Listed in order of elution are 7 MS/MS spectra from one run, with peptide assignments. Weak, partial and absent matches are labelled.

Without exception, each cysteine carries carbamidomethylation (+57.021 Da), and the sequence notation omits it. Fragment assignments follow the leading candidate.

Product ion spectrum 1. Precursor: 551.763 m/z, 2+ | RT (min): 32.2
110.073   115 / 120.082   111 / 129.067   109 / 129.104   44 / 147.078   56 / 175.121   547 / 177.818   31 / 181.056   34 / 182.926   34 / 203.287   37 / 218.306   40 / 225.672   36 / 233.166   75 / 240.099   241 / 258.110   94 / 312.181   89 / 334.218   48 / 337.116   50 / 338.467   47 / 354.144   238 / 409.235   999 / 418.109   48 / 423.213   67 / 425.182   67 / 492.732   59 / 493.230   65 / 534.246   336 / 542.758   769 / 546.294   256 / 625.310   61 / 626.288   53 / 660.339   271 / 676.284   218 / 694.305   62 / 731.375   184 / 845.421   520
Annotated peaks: y1 +R = 175.12 | y2 +H = 312.18 | y3 +P = 409.24 | y4 +H = 546.29 | y5 +N = 660.34 | y6 +A = 731.38 | y7 +N = 845.42 | y7++ = 423.21 | b2 +EQ = 258.11 | b2-H2O = 240.10 | b3-H2O = 354.14 | b4-H2O = 425.18 | b6-H2O = 676.28 | p-H2O++ = 542.76 | imm(H) = 110.07
Rank 1: EQNANHPHR
Estimated probability: 0.99
Runners-up: nothing close

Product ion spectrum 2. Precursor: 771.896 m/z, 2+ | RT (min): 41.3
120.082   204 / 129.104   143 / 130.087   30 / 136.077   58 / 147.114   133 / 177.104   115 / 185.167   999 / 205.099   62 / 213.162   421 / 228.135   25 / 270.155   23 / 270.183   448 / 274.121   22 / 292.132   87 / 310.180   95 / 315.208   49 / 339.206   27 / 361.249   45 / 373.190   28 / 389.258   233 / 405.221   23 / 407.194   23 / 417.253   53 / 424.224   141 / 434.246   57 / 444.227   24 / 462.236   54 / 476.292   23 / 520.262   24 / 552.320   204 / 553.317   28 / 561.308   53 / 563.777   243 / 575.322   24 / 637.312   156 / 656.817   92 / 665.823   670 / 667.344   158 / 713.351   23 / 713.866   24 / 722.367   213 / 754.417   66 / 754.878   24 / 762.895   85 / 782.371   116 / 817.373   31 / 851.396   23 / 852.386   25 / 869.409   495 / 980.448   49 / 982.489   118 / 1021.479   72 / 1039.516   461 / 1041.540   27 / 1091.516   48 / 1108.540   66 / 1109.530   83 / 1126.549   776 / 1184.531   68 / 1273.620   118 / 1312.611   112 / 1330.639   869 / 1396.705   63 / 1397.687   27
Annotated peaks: y1 +K = 147.11 | y2 +Y = 310.18 | y3 +N = 424.22 | y4 +K = 552.32 | y5 +D = 667.34 | y6 +D = 782.37 | y7 +S = 869.41 | y8 +L = 982.49 | y9 +G = 1039.52 | y9++ = 520.26 | y10 +S = 1126.55 | y10++ = 563.78 | y11 +F = 1273.62 | y11++ = 637.31 | y12 +G = 1330.64 | y12++ = 665.82 | y13++ +I = 722.37 | b2 +VI = 213.16 | b3 +G = 270.18 | b4 +F = 417.25 | b6 +SG = 561.31 | y1-H2O = 129.10 | y1-NH3 = 130.09 | y3-NH3 = 407.19 | y7-H2O = 851.40 | y7-NH3 = 852.39 | y10-H2O = 1108.54 | y10-NH3 = 1109.53 | y12-H2O++ = 656.82 | a2 = 185.17 | a4 = 389.26 | p-H2O++ = 762.90 | int(GF-CO) = 177.10 | int(GF) = 205.10 | int(GFS-H2O) = 274.12 | int(GFS) = 292.13 | imm(F) = 120.08 | imm(Y) = 136.08
Rank 1: VIGFSGLSDDKNYK
Estimated probability: 0.99
Runners-up: nothing close

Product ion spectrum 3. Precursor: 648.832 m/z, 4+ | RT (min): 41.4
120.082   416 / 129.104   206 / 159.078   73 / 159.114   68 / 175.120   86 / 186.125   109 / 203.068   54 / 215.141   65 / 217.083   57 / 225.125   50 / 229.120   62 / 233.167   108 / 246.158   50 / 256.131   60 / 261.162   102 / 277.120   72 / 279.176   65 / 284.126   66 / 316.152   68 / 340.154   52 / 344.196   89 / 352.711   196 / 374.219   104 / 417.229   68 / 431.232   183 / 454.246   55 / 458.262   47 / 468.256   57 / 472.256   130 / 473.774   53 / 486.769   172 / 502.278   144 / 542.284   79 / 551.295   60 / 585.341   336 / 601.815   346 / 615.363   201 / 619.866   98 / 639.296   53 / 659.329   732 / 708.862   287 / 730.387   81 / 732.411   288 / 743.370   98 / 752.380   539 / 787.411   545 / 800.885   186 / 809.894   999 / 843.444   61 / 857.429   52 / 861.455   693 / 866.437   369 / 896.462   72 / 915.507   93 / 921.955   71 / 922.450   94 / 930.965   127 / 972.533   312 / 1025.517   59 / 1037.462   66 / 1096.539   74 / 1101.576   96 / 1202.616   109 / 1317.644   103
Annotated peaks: y1 +R = 175.12 | y2 +A = 246.16 | y3 +Q = 374.22 | y4 +Q = 502.28 | y5 +I = 615.36 | y6 +D = 730.39 | y7 +G = 787.41 | y8 +K = 915.51 | y8++ = 458.26 | y9 +G = 972.53 | y9++ = 486.77 | y10 +E = 1101.58 | y10++ = 551.30 | y11 +T = 1202.62 | y11++ = 601.82 | y12 +D = 1317.64 | y12++ = 659.33 | y13++ +V = 708.86 | y14++ +S = 752.38 | y15++ +D = 809.89 | y16++ +I = 866.44 | y17++ +E = 930.97 | b2 +LT = 215.14 | y10-H2O++ = 542.28 | y14-H2O++ = 743.37 | y15-H2O++ = 800.89 | y16-H2O++ = 857.43 | y17-H2O++ = 921.96 | y17-NH3++ = 922.45 | int(GK) = 186.13 | int(DS) = 203.07 | int(DT) = 217.08 | int(ID) = 229.12 | int(LF-CO) = 233.17 | int(LF) = 261.16 | int(FE) = 277.12 | int(IDS) = 316.15 | imm(F) = 120.08
Rank 1: LTKQ[+0.9840]LFEIDSVDTEGKGDIQQAR
Estimated probability: 0.50
Runners-up: LTKQLFEIDSVDTEGKGDIQQAR with an M+1 precursor, 0.40
Either deamidation, or the instrument picked a heavier isotope.

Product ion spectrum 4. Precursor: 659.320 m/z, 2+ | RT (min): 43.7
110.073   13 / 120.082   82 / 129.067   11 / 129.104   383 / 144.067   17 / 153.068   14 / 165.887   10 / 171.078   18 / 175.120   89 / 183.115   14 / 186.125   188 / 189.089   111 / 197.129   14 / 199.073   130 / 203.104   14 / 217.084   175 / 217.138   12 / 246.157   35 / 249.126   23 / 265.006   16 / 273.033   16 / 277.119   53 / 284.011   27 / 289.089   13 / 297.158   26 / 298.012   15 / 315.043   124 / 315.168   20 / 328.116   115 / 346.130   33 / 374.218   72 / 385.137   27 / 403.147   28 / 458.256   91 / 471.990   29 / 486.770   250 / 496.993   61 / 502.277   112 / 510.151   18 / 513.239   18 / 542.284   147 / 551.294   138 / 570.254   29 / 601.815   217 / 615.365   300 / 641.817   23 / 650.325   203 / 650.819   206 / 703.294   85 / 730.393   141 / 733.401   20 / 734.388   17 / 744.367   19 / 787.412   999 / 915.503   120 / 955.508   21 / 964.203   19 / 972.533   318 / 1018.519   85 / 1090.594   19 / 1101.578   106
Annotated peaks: y1 +R = 175.12 | y2 +A = 246.16 | y3 +Q = 374.22 | y4 +Q = 502.28 | y5 +I = 615.37 | y6 +D = 730.39 | y7 +G = 787.41 | y8 +K = 915.50 | y8++ = 458.26 | y9 +G = 972.53 | y9++ = 486.77 | y10 +E = 1101.58 | y10++ = 551.29 | y11++ +T = 601.82 | b2 +DT = 217.08 | b3 +E = 346.13 | b4 +G = 403.15 | b7 +KGD = 703.29 | y9-NH3 = 955.51 | y10-H2O++ = 542.28 | b2-H2O = 199.07 | b3-H2O = 328.12 | b4-H2O = 385.14 | b5-H2O = 513.24 | b6-H2O = 570.25 | a2 = 189.09 | p-H2O++ = 650.33 | p-NH3++ = 650.82 | int(GK) = 186.13 | int(EGK-H2O) = 297.16 | int(EGK) = 315.17
Rank 1: DTEGKGDIQQAR
Estimated probability: 0.90
Runners-up: nothing close

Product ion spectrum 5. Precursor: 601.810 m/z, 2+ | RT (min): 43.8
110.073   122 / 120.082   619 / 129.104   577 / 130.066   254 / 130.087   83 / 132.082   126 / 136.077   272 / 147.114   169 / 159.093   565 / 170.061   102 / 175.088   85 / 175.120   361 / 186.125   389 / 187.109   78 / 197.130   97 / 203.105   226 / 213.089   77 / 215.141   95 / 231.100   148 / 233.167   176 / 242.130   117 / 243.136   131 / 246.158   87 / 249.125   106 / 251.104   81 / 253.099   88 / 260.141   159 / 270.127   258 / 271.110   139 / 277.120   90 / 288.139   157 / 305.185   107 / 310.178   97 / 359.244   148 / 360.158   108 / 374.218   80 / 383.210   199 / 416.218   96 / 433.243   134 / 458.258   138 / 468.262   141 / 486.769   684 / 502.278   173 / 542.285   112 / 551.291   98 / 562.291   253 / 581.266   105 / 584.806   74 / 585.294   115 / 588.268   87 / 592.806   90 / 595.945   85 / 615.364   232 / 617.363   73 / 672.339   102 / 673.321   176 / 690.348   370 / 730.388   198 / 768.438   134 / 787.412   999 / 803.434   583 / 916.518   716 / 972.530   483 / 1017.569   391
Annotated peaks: y1 +R = 175.12 | y2 +A = 246.16 | y3 +Q = 374.22 | y4 +Q = 502.28 | y5 +I = 615.36 | y6 +D = 730.39 | y7 +G = 787.41 | y8++ +K = 458.26 | y9 +G = 972.53 | y9++ = 486.77 | y10++ +E = 551.29 | b2 +TE = 231.10 | b4 +GK = 416.22 | b6 +GD = 588.27 | y10-H2O++ = 542.29 | b2-H2O = 213.09 | a2 = 203.11 | p-H2O++ = 592.81
Rank 1: TEGKGDIQQAR
Estimated probability: 0.99
Runners-up: nothing close

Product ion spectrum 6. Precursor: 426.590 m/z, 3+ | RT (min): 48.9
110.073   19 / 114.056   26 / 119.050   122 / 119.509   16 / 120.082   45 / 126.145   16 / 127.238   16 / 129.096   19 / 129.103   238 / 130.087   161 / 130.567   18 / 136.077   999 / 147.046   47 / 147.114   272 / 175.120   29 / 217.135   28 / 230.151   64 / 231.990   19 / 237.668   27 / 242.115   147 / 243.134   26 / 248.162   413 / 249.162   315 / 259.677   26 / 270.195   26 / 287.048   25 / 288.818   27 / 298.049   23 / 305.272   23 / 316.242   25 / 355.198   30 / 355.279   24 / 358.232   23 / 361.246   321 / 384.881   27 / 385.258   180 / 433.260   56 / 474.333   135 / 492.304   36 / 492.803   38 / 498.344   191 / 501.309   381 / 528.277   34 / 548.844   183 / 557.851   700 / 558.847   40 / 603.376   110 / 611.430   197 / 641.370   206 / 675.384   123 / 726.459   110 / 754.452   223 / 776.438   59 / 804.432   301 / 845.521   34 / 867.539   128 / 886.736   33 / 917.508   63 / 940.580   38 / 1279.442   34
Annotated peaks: y1 +K = 147.11 | y2 +T = 248.16 | y3 +L = 361.25 | y4 +L = 474.33 | y4++ = 237.67 | y5 +E = 603.38 | y8++ +RLE = 501.31 | y9++ +I = 557.85 | b3 +YIR = 433.26 | b3++ = 217.14 | b5 +LE = 675.38 | b6 +E = 804.43 | b7 +L = 917.51 | y1-H2O = 129.10 | y1-NH3 = 130.09 | y2-H2O = 230.15 | y8-H2O++ = 492.30 | y9-H2O++ = 548.84 | a2 = 249.16 | a6 = 776.44 | int(LE) = 243.13 | int(IR) = 270.20 | imm(Y) = 136.08 | y8-H2O++ iso1 = 492.80
Rank 1: YIRLEELLTK
Estimated probability: 0.99
Runners-up: nothing close

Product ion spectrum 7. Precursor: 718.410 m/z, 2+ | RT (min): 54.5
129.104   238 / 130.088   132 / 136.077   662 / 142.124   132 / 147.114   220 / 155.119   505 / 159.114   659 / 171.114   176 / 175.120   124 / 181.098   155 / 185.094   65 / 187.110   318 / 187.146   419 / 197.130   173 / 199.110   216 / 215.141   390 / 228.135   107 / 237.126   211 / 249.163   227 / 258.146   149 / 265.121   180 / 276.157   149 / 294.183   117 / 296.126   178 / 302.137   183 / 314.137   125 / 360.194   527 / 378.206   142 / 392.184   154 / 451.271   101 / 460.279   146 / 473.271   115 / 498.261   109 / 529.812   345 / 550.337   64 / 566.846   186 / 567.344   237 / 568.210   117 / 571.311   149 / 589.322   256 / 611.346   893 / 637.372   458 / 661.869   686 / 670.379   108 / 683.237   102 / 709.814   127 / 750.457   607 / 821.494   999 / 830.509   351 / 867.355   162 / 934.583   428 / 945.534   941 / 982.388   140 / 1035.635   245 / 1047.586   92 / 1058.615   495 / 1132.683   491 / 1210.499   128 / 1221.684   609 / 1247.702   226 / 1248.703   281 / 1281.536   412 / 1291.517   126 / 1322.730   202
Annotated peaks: y1 +K = 147.11 | y2 +E = 276.16 | y4 +AL = 460.28 | y5 +E = 589.32 | y7 +LK = 830.51 | y8 +D = 945.53 | y8++ = 473.27 | y9 +I = 1058.62 | y9++ = 529.81 | y10 +Y = 1221.68 | y10++ = 611.35 | y11 +T = 1322.73 | y11++ = 661.87 | b2 +IT = 215.14 | b3 +Y = 378.21 | b9 = 1047.59 | y1-H2O = 129.10 | y1-NH3 = 130.09 | y2-H2O = 258.15 | y5-H2O = 571.31 | b2-H2O = 197.13 | b3-H2O = 360.19 | a2 = 187.15 | int(TY-CO) = 237.13 | int(TY) = 265.12 | int(YID) = 392.18 | imm(Y) = 136.08
Rank 1: ITYIDLKEALEK
Estimated probability: 0.99
Runners-up: nothing close

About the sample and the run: This one is from Homo sapiens. These are HCD spectra.